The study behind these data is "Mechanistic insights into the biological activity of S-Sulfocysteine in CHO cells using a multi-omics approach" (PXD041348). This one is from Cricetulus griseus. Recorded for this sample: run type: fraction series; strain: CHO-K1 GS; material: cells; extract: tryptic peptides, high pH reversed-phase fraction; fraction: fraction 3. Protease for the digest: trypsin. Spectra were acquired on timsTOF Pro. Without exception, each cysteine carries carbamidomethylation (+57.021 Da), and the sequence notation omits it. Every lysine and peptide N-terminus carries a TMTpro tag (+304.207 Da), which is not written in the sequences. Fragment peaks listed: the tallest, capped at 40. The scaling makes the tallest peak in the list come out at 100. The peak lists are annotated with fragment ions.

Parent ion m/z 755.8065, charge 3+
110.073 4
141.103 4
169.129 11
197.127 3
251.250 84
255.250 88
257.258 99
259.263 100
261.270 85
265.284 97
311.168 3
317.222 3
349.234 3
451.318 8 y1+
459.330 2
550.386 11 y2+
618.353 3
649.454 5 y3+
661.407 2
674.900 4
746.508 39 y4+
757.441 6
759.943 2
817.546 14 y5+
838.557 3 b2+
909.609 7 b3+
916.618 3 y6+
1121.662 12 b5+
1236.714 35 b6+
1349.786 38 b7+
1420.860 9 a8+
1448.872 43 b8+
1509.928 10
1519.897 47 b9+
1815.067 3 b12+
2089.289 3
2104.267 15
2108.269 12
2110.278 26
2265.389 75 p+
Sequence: TKAPDDLVAPVVK - 0.99
Modifications: only the fixed ones
Source protein: U4/U6 small nuclear ribonucleoprotein Prp4 (Prpf4, G3HI03)
Protein's organism: Cricetulus griseus
Precursor neutral mass: 2264.398 Da
Order taken from the database: T1-K2, P4-D5